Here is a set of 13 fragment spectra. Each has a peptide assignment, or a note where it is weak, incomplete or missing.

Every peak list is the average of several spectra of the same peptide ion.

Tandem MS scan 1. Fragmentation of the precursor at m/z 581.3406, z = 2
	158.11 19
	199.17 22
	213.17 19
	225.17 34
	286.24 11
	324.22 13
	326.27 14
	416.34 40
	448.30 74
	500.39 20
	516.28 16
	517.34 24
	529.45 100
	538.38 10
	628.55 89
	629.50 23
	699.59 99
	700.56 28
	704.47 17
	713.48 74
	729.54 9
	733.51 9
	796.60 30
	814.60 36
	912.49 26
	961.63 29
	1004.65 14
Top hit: SNFNAVILKR [90%]
Modifications: none
Share of listed intensity explained: 54%
Labelled peaks:
  416.34 y3
  529.45 y4
  628.55 y5
  699.59 y6
  158.11 y1-NH3
  286.24 y2-NH3
  796.60 y7-NH3
  516.28 b5-H2O
  517.34 b5-NH3
  729.54 b7-NH3
  629.50 y5 M+1
  700.56 y6 M+1

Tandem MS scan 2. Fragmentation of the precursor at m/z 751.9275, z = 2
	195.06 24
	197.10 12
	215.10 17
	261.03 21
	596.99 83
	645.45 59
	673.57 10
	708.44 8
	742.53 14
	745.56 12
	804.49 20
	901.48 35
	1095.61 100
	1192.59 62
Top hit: VGGPPPPPPPPGALPR [90%]
Modifications: none
Share of listed intensity explained: 81%
Labelled peaks:
  804.49 y8
  901.48 y9
  1095.61 y11
  1192.59 y12
  596.99 y12^2
  645.45 y13^2
  197.10 b3-NH3
  742.53 precursor-H2O^2

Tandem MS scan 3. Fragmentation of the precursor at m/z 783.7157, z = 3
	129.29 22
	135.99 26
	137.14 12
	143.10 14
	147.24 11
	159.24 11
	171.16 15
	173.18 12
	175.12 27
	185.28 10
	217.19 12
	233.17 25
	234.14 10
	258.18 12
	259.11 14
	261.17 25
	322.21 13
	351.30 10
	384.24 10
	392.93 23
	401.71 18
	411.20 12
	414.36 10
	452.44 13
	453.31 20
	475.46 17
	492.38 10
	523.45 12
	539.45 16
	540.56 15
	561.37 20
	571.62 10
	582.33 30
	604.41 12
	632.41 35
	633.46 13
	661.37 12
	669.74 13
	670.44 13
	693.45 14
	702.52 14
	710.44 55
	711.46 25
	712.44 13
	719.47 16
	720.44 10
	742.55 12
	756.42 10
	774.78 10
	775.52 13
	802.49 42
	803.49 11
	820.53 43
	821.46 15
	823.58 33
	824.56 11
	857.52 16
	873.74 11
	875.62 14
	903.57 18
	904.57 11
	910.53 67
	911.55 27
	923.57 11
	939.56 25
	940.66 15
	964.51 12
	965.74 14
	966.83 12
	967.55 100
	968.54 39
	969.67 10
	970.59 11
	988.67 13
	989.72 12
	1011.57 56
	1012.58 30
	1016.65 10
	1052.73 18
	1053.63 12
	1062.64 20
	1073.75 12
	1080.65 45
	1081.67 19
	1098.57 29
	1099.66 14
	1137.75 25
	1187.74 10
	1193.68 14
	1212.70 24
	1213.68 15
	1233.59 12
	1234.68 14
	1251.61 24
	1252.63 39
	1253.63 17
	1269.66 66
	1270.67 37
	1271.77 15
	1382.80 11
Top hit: RGLSM[Oxidation]ASTFIGNSTSIQEMFR [99%]
Modifications: oxidation on M5
Share of listed intensity explained: 57%
Labelled peaks:
  175.12 y1
  322.21 y2
  453.31 y3
  582.33 y4
  710.44 y5
  823.58 y6
  910.53 y7
  1011.57 y8
  1098.57 y9
  1212.70 y10
  1269.66 y11
  1382.80 y12
  414.36 b4
  561.37 b5
  632.41 b6
  719.47 b7
  967.55 b9
  1080.65 b10
  1137.75 b11
  1251.61 b12
  1252.63 y11-NH3
  802.49 b8-H2O
  1062.64 b10-H2O
  875.62 b17-H2O^2
  129.29 a1
  604.41 a6
  939.56 a9
  820.53 b8 or b16^2
  633.46 b6 M+1
  711.46 y5 M+1
  824.56 y6 M+1
  911.55 y7 M+1
  1012.58 y8 M+1
  1081.67 b10 M+1
  1099.66 y9 M+1
  1213.68 y10 M+1
  1253.63 y11-NH3 M+1
  1270.67 y11 M+1

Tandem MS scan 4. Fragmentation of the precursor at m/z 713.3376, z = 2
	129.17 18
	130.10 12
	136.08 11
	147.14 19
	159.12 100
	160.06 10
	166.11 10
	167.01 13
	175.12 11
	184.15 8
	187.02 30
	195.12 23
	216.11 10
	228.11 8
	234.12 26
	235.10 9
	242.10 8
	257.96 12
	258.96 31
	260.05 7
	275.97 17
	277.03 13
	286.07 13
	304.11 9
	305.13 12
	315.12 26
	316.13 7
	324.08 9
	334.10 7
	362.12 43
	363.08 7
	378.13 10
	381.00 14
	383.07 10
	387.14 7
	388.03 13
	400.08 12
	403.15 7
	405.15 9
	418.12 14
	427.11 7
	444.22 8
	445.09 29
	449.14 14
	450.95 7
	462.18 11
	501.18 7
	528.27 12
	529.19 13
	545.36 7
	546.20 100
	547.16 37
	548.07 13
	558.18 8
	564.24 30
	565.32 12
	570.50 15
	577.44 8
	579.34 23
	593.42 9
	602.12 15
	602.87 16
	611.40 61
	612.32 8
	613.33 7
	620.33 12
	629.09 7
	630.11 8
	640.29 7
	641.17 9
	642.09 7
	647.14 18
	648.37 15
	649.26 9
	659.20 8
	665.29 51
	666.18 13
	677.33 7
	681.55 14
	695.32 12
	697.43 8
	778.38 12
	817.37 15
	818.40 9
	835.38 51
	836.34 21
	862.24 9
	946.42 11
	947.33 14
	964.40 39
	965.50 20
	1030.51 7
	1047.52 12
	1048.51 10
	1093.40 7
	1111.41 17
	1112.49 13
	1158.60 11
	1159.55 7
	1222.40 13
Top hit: SVQM[Oxidation]EGLTW[Oxidation]GASK [99%]
Modifications: oxidation on M4 and oxidation on W9
Share of listed intensity explained: 52%
Labelled peaks:
  147.14 y1
  234.12 y2
  305.13 y3
  362.12 y4
  564.24 y5
  665.29 y6
  778.38 y7
  835.38 y8
  964.40 y9
  1111.41 y10
  620.33 y11^2
  187.02 b2
  315.12 b3
  462.18 b4
  216.11 y2-H2O
  546.20 y5-H2O
  817.37 y8-H2O
  946.42 y9-H2O
  611.40 y11-H2O^2
  444.22 b4-H2O
  445.09 b4-NH3
  630.11 b6-H2O
  159.12 a2
  363.08 y4 M+1
  547.16 y5-H2O M+1
  565.32 y5 M+1
  666.18 y6 M+1
  836.34 y8 M+1
  965.50 y9 M+1
  1112.49 y10 M+1

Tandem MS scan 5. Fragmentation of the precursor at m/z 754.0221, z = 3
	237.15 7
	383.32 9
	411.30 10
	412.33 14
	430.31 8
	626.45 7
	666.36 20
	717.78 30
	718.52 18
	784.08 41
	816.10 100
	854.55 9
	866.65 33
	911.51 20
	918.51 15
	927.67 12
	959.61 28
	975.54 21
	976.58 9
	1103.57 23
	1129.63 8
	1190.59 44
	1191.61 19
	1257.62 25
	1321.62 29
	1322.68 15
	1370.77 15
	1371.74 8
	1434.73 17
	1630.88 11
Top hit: TVAAGETPVLMSGAGHDAM[Oxidation]AMAR [45%] or TVAAGETPVLMSGAGHDAMAM[Oxidation]AR [45%]
Labelled peaks (first sequence):
  666.36 y6
  918.51 y8
  975.54 y9
  1103.57 y11
  1190.59 y12
  1321.62 y13
  1434.73 y14
  717.78 y14^2
  1630.88 y16
  816.10 y16^2
  866.65 y17^2
  959.61 y19^2
  430.31 y4-H2O
  383.32 b5-NH3
  911.51 a10
  1129.63 a12
  976.58 y9 M+1
  1191.61 y12 M+1
  1322.68 y13 M+1

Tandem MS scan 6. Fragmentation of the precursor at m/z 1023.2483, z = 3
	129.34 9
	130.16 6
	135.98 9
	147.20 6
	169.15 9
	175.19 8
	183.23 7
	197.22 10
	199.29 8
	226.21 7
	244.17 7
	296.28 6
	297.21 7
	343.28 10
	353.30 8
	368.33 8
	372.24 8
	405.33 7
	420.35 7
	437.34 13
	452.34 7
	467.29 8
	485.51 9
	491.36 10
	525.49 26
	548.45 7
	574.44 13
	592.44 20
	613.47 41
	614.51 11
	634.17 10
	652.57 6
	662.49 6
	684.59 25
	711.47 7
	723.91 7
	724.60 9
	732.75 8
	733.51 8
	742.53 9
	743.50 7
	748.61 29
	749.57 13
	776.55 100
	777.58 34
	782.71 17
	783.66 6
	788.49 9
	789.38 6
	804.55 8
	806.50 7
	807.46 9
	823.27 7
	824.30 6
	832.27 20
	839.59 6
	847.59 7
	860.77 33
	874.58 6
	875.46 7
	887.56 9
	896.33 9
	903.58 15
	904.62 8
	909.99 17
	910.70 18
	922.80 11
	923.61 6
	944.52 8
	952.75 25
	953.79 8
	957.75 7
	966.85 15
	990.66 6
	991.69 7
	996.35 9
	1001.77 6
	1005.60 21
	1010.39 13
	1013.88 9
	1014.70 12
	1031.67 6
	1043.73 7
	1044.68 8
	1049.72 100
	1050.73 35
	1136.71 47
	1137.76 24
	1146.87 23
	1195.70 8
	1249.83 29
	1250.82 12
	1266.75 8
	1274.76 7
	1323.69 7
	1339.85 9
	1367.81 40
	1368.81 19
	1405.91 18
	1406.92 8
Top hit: RSQPPPIPPPQATPVVGVLSPPLEPQAAVK [99%]
Modifications: none
Share of listed intensity explained: 60%
Labelled peaks:
  147.20 y1
  613.47 y6
  742.53 y7
  952.75 y9
  1049.72 y10
  1136.71 y11
  1249.83 y12
  1405.91 y14
  1146.87 y23^2
  244.17 b2
  372.24 b3
  776.55 b7
  437.34 b8^2
  1195.70 b11
  1266.75 b12
  634.17 b12^2
  1367.81 b13
  684.59 b13^2
  782.71 b15^2
  832.27 b16^2
  860.77 b17^2
  909.99 b18^2
  966.85 b19^2
  1010.39 b20^2
  1031.67 y10-H2O
  226.21 b2-H2O
  452.34 b4-NH3
  548.45 b5-H2O
  525.49 y10^2 or b10-H2O^2
  1339.85 a13 or y27-H2O^2
  614.51 y6 M+1
  777.58 b7 M+1
  953.79 y9 M+1
  1050.73 y10 M+1
  1137.76 y11 M+1
  1250.82 y12 M+1
  1368.81 b13 M+1
  1406.92 y14 M+1

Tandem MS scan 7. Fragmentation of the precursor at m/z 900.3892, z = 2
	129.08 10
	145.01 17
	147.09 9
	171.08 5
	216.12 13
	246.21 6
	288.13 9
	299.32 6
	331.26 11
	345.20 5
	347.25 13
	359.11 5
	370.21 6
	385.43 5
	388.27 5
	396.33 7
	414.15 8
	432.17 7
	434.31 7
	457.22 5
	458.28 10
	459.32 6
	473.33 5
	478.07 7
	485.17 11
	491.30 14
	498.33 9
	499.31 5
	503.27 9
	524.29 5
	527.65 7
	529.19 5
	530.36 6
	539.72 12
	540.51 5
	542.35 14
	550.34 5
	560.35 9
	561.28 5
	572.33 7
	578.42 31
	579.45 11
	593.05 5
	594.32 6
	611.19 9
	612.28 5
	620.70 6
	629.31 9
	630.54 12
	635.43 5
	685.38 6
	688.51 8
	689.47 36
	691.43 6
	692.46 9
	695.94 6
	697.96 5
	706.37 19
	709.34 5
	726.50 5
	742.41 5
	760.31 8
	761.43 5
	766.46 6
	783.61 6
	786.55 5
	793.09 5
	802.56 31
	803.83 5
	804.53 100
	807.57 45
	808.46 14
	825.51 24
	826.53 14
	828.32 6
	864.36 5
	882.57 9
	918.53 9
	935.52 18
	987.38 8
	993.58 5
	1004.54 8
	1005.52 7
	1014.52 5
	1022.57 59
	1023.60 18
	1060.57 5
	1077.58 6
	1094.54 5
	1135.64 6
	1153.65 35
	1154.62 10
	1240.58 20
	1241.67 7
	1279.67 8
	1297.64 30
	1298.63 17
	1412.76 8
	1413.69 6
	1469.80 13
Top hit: SGAN[Deamidated]GDGSMSQTQSGSTVK [99%]
Modifications: deamidation on N4
Share of listed intensity explained: 55%
Labelled peaks:
  147.09 y1
  246.21 y2
  347.25 y3
  434.31 y4
  491.30 y5
  578.42 y6
  706.37 y7
  807.57 y8
  935.52 y9
  1022.57 y10
  1153.65 y11
  1240.58 y12
  1297.64 y13
  1412.76 y14
  1469.80 y15
  145.01 b2
  216.12 b3
  331.26 b4
  388.27 b5
  503.27 b6
  1094.54 b12
  129.08 y1-H2O
  473.33 y5-H2O
  689.47 y7-NH3
  918.53 y9-NH3
  1004.54 y10-H2O
  1135.64 y11-H2O
  1279.67 y13-H2O
  370.21 b5-H2O
  485.17 b6-H2O
  542.35 b7-H2O
  629.31 b8-H2O
  760.31 b9-H2O
  560.35 y6-H2O or b7
  579.45 y6 M+1
  761.43 b9-H2O M+1
  808.46 y8 M+1
  1023.60 y10 M+1
  1154.62 y11 M+1
  1241.67 y12 M+1
  1298.63 y13 M+1
  1413.69 y14 M+1

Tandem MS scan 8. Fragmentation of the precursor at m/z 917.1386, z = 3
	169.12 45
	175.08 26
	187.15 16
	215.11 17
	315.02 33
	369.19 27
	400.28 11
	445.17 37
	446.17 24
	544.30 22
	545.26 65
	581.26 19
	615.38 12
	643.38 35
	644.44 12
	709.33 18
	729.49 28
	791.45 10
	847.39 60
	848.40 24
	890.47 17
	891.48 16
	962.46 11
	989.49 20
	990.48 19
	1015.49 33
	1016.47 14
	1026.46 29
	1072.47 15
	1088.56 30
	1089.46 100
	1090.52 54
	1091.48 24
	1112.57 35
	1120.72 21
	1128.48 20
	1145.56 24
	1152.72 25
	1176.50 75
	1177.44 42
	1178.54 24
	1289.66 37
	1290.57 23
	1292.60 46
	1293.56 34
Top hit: SSTGLPPHLVVGM[Oxidation]PALSPTM[Oxidation]NQGNIAK [90%]
Modifications: oxidation on M13 and oxidation on M20
Share of listed intensity explained: 52%
Labelled peaks:
  445.17 y4
  1089.46 y10
  1176.50 y11
  1289.66 y12
  729.49 y14^2
  1152.72 y22^2
  175.08 b2
  890.47 b9
  989.49 b10
  1088.56 b11
  1145.56 b12
  1292.60 b13
  1072.47 y10-NH3
  545.26 y10^2 or b11^2
  1090.52 y10 M+1
  1177.44 y11 M+1
  1290.57 y12 M+1
  1293.56 b13 M+1

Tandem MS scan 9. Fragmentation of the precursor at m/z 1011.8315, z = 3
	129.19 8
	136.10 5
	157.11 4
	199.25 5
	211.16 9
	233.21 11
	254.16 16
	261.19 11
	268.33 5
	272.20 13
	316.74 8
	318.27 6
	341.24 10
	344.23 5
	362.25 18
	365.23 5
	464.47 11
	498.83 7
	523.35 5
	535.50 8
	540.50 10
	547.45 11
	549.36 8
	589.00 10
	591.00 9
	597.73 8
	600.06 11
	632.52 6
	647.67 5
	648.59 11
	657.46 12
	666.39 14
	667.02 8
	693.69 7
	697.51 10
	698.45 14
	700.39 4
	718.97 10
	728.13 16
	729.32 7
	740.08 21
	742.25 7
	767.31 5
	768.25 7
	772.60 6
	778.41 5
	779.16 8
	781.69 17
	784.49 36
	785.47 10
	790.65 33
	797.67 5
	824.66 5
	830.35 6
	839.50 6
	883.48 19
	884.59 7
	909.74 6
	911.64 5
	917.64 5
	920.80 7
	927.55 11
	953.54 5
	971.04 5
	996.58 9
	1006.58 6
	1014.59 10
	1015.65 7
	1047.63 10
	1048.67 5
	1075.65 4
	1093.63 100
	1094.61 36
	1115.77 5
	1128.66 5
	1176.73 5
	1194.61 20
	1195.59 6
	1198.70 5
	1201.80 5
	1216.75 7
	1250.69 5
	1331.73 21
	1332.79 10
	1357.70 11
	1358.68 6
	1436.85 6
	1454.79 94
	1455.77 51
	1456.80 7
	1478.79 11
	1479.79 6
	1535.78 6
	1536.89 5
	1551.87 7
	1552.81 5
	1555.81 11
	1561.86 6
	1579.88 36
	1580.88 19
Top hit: RPSPPPPPTSTTDFTPYTPLVSSSSSSSR [99%]
Modifications: none
Share of listed intensity explained: 69%
Labelled peaks:
  523.35 y5
  697.51 y7
  784.49 y8
  883.48 y9
  996.58 y10
  1093.63 y11
  547.45 y11^2
  1194.61 y12
  1357.70 y13
  1454.79 y14
  728.13 y14^2
  1555.81 y15
  778.41 y15^2
  1201.80 y23^2
  254.16 b2
  341.24 b3
  535.50 b5
  268.33 b5^2
  632.52 b6
  316.74 b6^2
  365.23 b7^2
  927.55 b9
  464.47 b9^2
  1014.59 b10
  1115.77 b11
  1216.75 b12
  1331.73 b13
  666.39 b13^2
  1478.79 b14
  740.08 b14^2
  1579.88 b15
  790.65 b15^2
  971.04 b18^2
  1075.65 y11-H2O
  1176.73 y12-H2O
  718.97 y14-H2O^2
  1198.70 b12-H2O
  1561.86 b15-H2O
  781.69 b15-H2O^2
  129.19 a1
  136.10 imm. Y
  785.47 y8 M+1
  884.59 y9 M+1
  1015.65 b10 M+1
  1094.61 y11 M+1
  1195.59 y12 M+1
  1332.79 b13 M+1
  1358.68 y13 M+1
  1455.77 y14 M+1
  1479.79 b14 M+1
  1580.88 b15 M+1

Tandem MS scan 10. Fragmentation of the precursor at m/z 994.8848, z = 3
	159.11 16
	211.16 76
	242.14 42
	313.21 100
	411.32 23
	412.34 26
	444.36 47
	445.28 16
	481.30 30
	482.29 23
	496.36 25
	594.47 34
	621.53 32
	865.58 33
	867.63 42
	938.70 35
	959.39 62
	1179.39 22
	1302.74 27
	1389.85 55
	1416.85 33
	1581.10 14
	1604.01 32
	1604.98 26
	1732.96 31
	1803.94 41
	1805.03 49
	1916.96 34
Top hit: TTQLSVPLLIIAEDVSHEVYSTLVLNK [90%]
Modifications: none
Share of listed intensity explained: 51%
Labelled peaks:
  1302.74 y11
  1389.85 y12
  1604.01 y14
  1732.96 y15
  1803.94 y16
  1916.96 y17
  959.39 y17^2
  444.36 b4
  313.21 b3-H2O
  445.28 b4 M+1
  1604.98 y14 M+1
  1805.03 y16 M+1

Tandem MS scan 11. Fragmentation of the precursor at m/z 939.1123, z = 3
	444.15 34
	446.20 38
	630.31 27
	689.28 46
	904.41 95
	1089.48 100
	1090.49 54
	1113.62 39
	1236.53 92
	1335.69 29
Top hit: SGPYGQIFRPDN[Deamidated]FVFGQSGAGNNWAK [50%] or SGPYGQ[Deamidated]IFRPDNFVFGQSGAGNNWAK [5%]
Labelled peaks (first sequence):
  689.28 y6
  904.41 y9
  1089.48 y11
  1236.53 y12
  1335.69 y13
  1113.62 y20^2
  444.15 b5-H2O
  1090.49 y11 M+1

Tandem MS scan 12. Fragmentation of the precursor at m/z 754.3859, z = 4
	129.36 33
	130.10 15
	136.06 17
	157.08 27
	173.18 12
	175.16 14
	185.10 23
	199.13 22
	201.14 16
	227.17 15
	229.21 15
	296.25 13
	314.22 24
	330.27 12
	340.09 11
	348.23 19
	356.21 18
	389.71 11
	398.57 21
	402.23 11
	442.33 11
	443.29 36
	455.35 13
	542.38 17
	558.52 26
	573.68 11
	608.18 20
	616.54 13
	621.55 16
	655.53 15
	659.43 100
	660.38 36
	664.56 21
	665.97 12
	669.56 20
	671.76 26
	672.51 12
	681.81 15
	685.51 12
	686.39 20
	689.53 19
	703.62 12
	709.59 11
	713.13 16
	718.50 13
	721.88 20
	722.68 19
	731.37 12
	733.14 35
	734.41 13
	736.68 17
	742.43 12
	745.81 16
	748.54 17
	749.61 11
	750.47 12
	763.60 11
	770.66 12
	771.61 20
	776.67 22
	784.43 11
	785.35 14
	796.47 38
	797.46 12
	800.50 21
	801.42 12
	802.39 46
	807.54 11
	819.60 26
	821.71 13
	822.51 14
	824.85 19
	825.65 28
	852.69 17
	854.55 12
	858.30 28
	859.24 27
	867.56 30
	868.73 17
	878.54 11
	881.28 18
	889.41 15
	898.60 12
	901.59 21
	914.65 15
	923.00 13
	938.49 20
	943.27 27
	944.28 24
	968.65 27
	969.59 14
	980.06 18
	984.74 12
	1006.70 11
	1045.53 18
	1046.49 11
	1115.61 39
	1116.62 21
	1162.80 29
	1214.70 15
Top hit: SPEEVFEALKNQTVDLVFTAHPTQSAR [99%]
Modifications: none
Share of listed intensity explained: 33%
From protein: Phosphoenolpyruvate carboxylase 1 (PEP1, P04711)
Taxon: Zea mays
Labelled peaks:
  175.16 y1
  659.43 y6
  796.47 y7
  867.56 y8
  968.65 y9
  1115.61 y10
  558.52 y10^2
  1214.70 y11
  721.88 y13^2
  771.61 y14^2
  943.27 y17^2
  733.14 y20^3
  185.10 b2
  314.22 b3
  443.29 b4
  542.38 b5
  889.41 b8
  229.21 y2-NH3
  660.38 y6 M+1
  797.46 y7 M+1
  868.73 y8 M+1
  969.59 y9 M+1
  1116.62 y10 M+1

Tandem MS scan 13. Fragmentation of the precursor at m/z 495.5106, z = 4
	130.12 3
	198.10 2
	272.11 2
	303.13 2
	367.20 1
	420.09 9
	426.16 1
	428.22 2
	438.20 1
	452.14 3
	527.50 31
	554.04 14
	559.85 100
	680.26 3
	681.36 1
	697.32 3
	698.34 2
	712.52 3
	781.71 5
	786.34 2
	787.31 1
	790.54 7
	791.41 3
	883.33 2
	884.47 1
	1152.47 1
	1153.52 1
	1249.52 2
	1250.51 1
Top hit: SSKPPSRPFGSGPPGDRPR [90%]
Modifications: none
Share of listed intensity explained: 79%
Labelled peaks:
  272.11 y2
  697.32 y6
  790.54 y15^2
  527.50 y15^3
  559.85 y16^3
  303.13 b3
  680.26 y6-NH3
  712.52 a7
  554.04 y16-NH3^3 or y16-H2O^3
  681.36 y6-NH3 M+1

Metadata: Taxon: Zea mays. Fragmentation was done with HCD. Fragment tolerance: 0.5 m/z.